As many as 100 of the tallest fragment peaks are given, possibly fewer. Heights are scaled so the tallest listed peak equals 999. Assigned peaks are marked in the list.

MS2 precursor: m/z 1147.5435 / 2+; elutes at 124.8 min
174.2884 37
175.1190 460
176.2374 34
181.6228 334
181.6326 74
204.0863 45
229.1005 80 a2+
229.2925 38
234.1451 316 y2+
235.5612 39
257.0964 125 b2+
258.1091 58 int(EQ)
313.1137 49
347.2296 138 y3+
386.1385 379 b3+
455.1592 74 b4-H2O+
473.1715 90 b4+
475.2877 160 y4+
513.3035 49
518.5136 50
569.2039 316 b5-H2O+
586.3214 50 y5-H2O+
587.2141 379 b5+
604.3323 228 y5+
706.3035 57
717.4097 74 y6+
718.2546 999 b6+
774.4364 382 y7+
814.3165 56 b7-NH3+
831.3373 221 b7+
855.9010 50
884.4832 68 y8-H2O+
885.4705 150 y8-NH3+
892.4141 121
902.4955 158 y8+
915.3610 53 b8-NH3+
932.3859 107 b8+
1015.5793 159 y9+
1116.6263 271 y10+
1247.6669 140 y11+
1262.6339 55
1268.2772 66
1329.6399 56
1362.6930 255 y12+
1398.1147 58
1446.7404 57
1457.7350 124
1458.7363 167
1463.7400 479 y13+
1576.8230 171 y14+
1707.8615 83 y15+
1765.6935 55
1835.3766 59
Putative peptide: C(+39.99)IESNMLTDMTLQGIEQISK
Confidence: favoured, 75%

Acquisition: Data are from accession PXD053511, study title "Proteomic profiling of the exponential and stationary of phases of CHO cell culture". The sample originates from Cricetulus griseus. The proteins had been digested by trypsin. Note that the data were acquired on Orbitrap Eclipse with HCD fragmentation.